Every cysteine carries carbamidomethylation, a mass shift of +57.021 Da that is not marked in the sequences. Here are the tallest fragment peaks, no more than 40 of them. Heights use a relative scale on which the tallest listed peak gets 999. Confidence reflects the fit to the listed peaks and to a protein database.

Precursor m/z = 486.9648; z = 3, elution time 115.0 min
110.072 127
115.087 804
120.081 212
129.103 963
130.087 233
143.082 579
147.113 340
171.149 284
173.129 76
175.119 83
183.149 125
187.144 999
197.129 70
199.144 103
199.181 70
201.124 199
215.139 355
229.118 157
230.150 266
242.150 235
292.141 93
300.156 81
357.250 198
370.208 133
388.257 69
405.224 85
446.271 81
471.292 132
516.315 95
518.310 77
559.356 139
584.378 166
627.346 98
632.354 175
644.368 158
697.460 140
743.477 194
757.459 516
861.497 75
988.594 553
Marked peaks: 110.072 immonium H, 115.087 a1, 129.103 y1-H2O, 130.087 y1-NH3, 143.082 b1, 147.113 y1, 242.150 b2, 292.141 internal PGH, 357.250 y3, 405.224 internal PGHI, 446.271 y8++, 471.292 b4, 518.310 internal PGHII, 584.378 y5, 632.354 internal PGHIIN, 697.460 y6, 988.594 b9
ID: (carb)-VVTKPGHIINPIK
Probability correct: 0.99
Other possibilities: none
Elemental formula: C67H115N19O17; Backbone bonds with an ion: 9 of 12; Protein match: U3 small nucleolar RNA-associated protein 14 homolog A (UTP14A, Q9BVJ6); Residues: 721-733; Taxon: Homo sapiens; Measured neutral mass: 1457.873 Da

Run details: The specimen is from Homo sapiens. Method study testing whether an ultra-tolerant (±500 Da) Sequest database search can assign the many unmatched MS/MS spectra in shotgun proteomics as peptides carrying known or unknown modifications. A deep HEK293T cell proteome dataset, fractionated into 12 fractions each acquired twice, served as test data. Recorded for this sample: strain: HEK293T; material: cells; method: Q Exactive, data-dependent MS/MS. enzyme=trypsin. The data were collected using HCD fragmentation.